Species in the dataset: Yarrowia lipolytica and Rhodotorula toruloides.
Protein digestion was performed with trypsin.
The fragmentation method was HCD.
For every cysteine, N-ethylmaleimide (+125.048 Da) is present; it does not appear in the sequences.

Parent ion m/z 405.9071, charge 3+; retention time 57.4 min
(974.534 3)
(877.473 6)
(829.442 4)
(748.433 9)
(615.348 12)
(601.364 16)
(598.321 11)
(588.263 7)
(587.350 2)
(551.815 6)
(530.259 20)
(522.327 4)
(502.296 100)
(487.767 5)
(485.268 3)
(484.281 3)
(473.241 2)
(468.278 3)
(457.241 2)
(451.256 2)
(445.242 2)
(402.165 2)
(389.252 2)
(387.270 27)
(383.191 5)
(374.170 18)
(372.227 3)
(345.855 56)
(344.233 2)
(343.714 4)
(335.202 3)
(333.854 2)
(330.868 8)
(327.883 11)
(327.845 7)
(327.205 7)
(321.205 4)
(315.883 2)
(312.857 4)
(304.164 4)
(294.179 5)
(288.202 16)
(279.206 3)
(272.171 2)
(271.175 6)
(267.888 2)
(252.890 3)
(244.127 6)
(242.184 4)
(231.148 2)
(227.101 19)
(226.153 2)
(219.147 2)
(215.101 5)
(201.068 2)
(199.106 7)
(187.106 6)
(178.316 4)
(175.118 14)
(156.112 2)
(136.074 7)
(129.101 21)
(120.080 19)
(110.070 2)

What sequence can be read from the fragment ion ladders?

For precursor m/z 405.9071 and charge 3+: neutral mass 1214.699 Da.

Here is the y series, read from the C-terminus and starting from water plus a proton (19.018):
y1 175.118: +156.100 = R
y2 288.202: +113.084 = L/I
y3 387.270: +99.068 = V
y4 502.296: +115.026 = D
y5 601.364: +99.068 = V
y6 748.433: +147.069 = F
y7 877.473: +129.040 = E
y8 974.534: +97.061 = P
Gap between the last y ion and the whole peptide (MH+): 241.17 = tentatively K + L/I, order unknown

With a proton (1.007) as the starting point, the b ladder from the N-terminus reads:
b2 242.184: +241.177 = tentatively K + L/I, order unknown
b4 468.278: +226.094 = tentatively E + P, order unknown
b5 615.348: +147.070 = F
b7 829.442: +214.094 = tentatively D + V, order unknown
Delta (MH+ - H2O - last b): 368.25 = an unassigned stretch

That gives <gap 241.177>PEFVDVLR; these steps do not settle the rest. I and L are not distinguished.

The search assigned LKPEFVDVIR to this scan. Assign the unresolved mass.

The gap of 241.177 is LK, calculated 241.179.
Its calculated mass is 1214.702 Da, and the precursor gives 1214.699.

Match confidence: 0.99
What each peak is: {"Imm-F": 120.080, "y1": 175.118, "int VD-CO": 187.106, "int PE-CO": 199.106, "int VD": 215.101, "int KP": 226.153, "int PE": 227.101, "b2": 242.184, "y2-NH3": 271.175, "y2": 288.202, "int PEF": 374.170, "y3": 387.270, "b4-NH3": 451.256, "b4": 468.278, "int PEFV": 473.241, "y4-H2O": 484.281, "y4-NH3": 485.268, "y8^2+": 487.767, "y4": 502.296, "y9^2+": 551.815, "a5": 587.350, "int PEFVD": 588.263, "b5-NH3": 598.321, "y5": 601.364, "b5": 615.348, "y6": 748.433, "b7": 829.442, "y7": 877.473, "y8": 974.534}